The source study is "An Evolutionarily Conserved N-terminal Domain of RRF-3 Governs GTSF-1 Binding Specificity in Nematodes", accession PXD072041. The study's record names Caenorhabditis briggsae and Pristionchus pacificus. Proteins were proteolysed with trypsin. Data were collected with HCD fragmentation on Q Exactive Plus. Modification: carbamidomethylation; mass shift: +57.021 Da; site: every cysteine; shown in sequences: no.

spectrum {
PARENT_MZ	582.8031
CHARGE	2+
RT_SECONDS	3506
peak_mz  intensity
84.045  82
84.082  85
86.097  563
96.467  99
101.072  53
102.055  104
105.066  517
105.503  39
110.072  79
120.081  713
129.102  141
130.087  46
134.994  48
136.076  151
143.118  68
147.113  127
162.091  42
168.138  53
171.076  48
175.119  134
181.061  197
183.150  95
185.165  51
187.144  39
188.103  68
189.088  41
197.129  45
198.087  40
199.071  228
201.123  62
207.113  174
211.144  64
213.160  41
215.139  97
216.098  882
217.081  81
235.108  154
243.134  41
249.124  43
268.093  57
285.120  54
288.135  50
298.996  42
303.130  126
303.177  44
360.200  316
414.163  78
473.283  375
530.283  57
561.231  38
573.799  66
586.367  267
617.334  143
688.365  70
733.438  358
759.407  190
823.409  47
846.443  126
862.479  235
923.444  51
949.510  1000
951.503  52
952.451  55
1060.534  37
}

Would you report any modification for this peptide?
No modification to report.

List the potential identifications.
- SQSEFIIGQR [0.99]

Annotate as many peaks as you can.
175.119 = y1, 303.177 = y2, 360.200 = y3, 473.283 = y4, 586.367 = y5, 733.438 = y6, 862.479 = y7, 949.510 = y8, 216.098 = b2, 303.130 = b3, 1060.534 = y9-NH3, 530.283 = y9-H2O²⁺, 198.087 = b2-H2O, 199.071 = b2-NH3, 285.120 = b3-H2O, 414.163 = b4-H2O, 561.231 = b5-H2O, 188.103 = a2, 573.799 = p-H2O²⁺, 189.088 = internal SE-CO, 217.081 = internal SE, 84.045 = immonium E-H2O, 86.097 = immonium L/I, 101.072 = immonium Q, 102.055 = immonium E, 120.081 = immonium F

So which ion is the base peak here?
The ion y8 gives the peak at m/z 949.510; it corresponds to the last 8 residues (SEFIIGQR), charge 1+.

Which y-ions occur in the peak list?
y1, y2, y3, y4, y5, y6, y7 and y8.

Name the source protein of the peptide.
Dehydrogenase (WBGene00106956, A0A2A6D027, Pristionchus pacificus), residues 699 to 708 (shared; other genes: 1).